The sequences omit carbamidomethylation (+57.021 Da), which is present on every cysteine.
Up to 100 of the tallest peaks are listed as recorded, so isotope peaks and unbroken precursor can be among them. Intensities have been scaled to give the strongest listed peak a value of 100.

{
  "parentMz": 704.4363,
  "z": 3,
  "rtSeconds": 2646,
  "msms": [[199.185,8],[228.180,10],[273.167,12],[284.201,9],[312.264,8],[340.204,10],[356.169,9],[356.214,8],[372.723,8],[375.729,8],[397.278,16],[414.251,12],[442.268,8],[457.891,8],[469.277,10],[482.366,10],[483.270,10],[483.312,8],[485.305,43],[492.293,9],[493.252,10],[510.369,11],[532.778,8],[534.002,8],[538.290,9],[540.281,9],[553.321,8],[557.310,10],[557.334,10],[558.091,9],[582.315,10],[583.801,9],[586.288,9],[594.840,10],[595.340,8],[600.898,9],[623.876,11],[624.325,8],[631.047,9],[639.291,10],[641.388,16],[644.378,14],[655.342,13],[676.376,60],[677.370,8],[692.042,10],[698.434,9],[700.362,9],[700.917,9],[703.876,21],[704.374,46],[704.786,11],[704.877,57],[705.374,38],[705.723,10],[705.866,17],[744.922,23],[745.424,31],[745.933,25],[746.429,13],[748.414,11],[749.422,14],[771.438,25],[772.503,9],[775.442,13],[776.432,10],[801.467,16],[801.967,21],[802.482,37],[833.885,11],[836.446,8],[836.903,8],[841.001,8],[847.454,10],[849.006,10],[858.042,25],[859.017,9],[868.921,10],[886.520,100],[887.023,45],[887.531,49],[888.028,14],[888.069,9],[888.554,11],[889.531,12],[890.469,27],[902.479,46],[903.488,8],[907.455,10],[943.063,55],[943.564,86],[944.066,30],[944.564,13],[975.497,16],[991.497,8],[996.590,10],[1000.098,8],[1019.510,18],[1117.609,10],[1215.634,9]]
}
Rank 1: LLIGLLGQGHILLEGVPGLAK, 99%
Elemental formula: C99H171N25O25; Monoisotopic mass: 2110.2878 Da; Share of listed intensity explained: 40%; Cleavages seen: 10 of 20; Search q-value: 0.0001; Measured neutral mass: 2110.287 Da; Order not fixed by the main ion series: G7-G9, H10-I11, L13-E14, G15-V16, P17-K21
Interpreted peaks: [(485.305, "y5"), (641.388, "y7"), (442.268, "y9(2+)"), (996.590, "y10"), (623.876, "y12(2+)"), (744.922, "y15(2+)"), (801.467, "y16(2+)"), (886.520, "y18(2+)"), (943.063, "y19(2+)"), (397.278, "b4"), (510.369, "b5"), (849.006, "y17-H2O(2+)"), (312.264, "a3"), (482.366, "a5"), (698.434, "parent-H2O(3+)"), (356.214, "internal-LLE"), (745.424, "y15(2+) M+1"), (745.933, "y15(2+) M+2"), (746.429, "y15(2+) M+3"), (801.967, "y16(2+) M+1"), (887.023, "y18(2+) M+1"), (887.531, "y18(2+) M+2"), (888.028, "y18(2+) M+3"), (943.564, "y19(2+) M+1"), (944.066, "y19(2+) M+2"), (944.564, "y19(2+) M+3")]

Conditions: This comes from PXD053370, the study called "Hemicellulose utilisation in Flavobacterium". The sample material stems from Flavobacterium sp. F52. The proteins had been digested by trypsin. Recorded on Orbitrap Fusion.